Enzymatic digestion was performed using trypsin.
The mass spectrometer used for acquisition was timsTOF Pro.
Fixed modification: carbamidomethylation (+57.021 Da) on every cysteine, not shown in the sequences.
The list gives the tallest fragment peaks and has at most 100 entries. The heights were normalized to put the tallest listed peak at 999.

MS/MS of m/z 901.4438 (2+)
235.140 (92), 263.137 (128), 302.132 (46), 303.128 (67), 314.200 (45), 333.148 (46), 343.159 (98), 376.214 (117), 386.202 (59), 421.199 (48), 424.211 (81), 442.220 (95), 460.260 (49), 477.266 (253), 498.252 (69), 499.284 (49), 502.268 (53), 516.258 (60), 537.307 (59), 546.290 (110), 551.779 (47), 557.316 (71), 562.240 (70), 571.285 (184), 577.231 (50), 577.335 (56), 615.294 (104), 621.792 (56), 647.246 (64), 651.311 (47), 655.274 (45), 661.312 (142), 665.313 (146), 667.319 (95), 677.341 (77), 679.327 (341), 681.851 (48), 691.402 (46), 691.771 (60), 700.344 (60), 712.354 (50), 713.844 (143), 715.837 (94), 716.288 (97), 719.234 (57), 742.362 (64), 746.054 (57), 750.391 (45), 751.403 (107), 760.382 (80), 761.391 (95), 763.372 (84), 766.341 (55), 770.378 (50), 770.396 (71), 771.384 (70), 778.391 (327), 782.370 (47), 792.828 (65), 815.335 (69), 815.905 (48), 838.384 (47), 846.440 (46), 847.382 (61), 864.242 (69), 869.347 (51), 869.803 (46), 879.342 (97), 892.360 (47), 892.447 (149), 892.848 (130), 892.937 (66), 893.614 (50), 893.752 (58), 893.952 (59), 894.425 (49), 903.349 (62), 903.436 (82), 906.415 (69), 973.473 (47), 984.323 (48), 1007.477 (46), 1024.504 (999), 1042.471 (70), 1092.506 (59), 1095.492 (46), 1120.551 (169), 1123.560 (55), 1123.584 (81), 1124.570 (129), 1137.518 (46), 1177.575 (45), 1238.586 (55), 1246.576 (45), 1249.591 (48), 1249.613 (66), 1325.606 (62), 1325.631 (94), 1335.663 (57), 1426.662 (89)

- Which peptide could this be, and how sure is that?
  1. VYLTSDVPVEGAFNYK, probability 99%

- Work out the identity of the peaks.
  1024.504: y9
679.327: b6
778.391: b7
477.266: b4
571.285: y4
892.447: precursor-18^2
713.844: y13^2
661.312: b6-18
263.137: b2
376.214: b3
546.290: b5-18
761.391: y14-18^2
1325.631: y12
235.140: a2
1426.662: y13
1123.584: y10
424.211: y3
760.382: b7-18
770.396: y14^2
892.937: precursor-17^2
1238.586: y11
302.132: internal SDV
1007.477: y9-17

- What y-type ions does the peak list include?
  y3, y4, y9, y10, y11, y12, y13 and y14.

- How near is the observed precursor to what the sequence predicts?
  The calculated value is m/z 901.4540, and the resulting error is -11.3 ppm.

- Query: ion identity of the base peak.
  m/z 1024.504, ion y9, the last 9 residues (PVEGAFNYK), charge 1+.

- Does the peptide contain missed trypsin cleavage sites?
  No site was missed.